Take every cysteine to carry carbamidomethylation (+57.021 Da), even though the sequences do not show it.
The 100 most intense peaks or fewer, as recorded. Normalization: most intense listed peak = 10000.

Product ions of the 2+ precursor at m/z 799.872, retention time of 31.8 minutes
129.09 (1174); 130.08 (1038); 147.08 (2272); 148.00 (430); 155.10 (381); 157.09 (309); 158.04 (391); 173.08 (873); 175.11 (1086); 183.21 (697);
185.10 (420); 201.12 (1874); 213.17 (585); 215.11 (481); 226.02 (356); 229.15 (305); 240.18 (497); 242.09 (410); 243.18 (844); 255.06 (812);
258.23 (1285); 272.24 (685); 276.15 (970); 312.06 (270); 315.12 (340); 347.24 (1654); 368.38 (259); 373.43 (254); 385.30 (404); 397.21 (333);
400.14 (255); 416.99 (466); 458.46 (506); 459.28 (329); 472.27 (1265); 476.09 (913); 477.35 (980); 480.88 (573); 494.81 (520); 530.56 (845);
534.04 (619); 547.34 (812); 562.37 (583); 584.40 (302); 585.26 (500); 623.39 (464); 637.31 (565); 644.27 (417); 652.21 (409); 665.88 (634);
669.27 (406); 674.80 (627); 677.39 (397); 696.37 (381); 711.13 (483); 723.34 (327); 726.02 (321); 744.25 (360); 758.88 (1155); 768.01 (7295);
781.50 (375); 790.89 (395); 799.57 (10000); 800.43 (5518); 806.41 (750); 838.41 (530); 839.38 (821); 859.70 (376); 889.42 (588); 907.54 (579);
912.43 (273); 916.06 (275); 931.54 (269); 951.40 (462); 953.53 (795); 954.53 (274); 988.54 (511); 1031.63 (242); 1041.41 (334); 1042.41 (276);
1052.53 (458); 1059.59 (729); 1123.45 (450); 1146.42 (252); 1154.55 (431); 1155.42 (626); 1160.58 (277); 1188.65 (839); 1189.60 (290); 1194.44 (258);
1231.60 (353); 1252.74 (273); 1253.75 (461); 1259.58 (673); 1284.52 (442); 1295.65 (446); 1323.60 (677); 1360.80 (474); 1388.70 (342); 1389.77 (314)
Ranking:
1. LDRYEEM(ox)VAEAEK (0.99)
Chemical formula: C67H107N17O26S; Calculated monoisotopic mass: 1597.7294 Da; Share of listed intensity explained: 21%; Backbone bonds with an ion: 10 of 12; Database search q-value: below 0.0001; Organism: Mycolicibacterium smegmatis
Peak labels:
m/z 129.09: y1-H2O+
m/z 147.08: y1+
m/z 201.12: a2+
m/z 229.15: b2+
m/z 258.23: y2-H2O+
m/z 276.15: y2+
m/z 347.24: y3+
m/z 385.30: b3+
m/z 397.21: y7++
m/z 477.35: b7++
m/z 547.34: y5+
m/z 677.39: b5+
m/z 790.89: prec-H2O++
m/z 806.41: b6+
m/z 953.53: b7+
m/z 954.53: b7+ 13C
m/z 1052.53: b8+
m/z 1123.45: b9+
m/z 1295.65: a11+
m/z 1323.60: b11+

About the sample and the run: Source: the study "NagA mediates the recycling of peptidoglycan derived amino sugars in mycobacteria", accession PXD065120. Organism of origin: Mycolicibacterium smegmatis. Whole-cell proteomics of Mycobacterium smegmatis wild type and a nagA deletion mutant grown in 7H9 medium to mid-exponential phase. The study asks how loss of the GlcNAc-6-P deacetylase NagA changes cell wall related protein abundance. Proteolysis: trypsin. Recorded on Orbitrap Fusion. Fragment masses are of low resolution, good to about 0.5 m/z.